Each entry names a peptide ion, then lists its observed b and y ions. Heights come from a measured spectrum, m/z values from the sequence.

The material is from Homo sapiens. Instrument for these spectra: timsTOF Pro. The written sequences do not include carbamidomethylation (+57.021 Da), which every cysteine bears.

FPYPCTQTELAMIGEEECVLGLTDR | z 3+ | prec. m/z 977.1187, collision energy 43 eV
290.1459, 48 "y2"
391.1936, 96 "y3"
531.7661, 18 "y9^2"
561.2991, 100 "y5"
596.2874, 34 "y10^2"
674.3832, 36 "y6"
745.8614, 33 "y13^2"
766.3229, 10 "b6"
773.4516, 33 "y7"
894.3815, 36 "b7"
933.4822, 37 "y8"
967.9636, 40 "y17^2"
1062.5248, 28 "y9"
1082.5167, 8 "y19^2"
1124.4717, 16 "b9"
1191.5674, 10 "y10"
1308.5929, 37 "b11"
1320.6100, 8 "y11"
1377.6315, 31 "y12"
1609.7389, 29 "b14"

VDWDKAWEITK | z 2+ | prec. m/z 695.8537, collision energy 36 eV
248.1605, 34 "y2"
490.2871, 66 "y4"
644.3038, 13 "b5"
676.3665, 28 "y5"
715.3409, 15 "b6"
747.4036, 100 "y6"
875.4985, 28 "y7"
901.4203, 14 "b7"
1030.4629, 13 "b8"
1176.6047, 15 "y9"

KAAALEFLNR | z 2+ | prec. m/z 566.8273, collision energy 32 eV
200.1394, 15 "b2"
271.1765, 19 "b3"
289.1619, 39 "y2"
342.2136, 17 "b4"
402.2459, 25 "y3"
455.2976, 22 "b5"
549.3143, 69 "y4"
584.3402, 31 "b6"
678.3569, 100 "y5"
731.4086, 11 "b7"
791.4410, 92 "y6"
844.4927, 25 "b8"
862.4781, 68 "y7"
933.5153, 80 "y8"
958.5356, 6 "b9"
1004.5524, 91 "y9"

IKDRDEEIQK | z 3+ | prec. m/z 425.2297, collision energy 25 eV
275.1714, 43 "y2"
314.6743, 36 "b5^2"
381.1874, 19 "y6^2"
388.2554, 30 "y3"
443.7169, 54 "b7^2"
500.2589, 84 "b8^2"
516.7515, 45 "y8^2"
517.2980, 24 "y4"
564.2882, 41 "b9^2"
580.7990, 100 "y9^2"
628.3413, 8 "b5"
646.3406, 7 "y5"
757.3839, 34 "b6"
886.4265, 70 "b7"
999.5106, 15 "b8"
1032.4956, 42 "y8"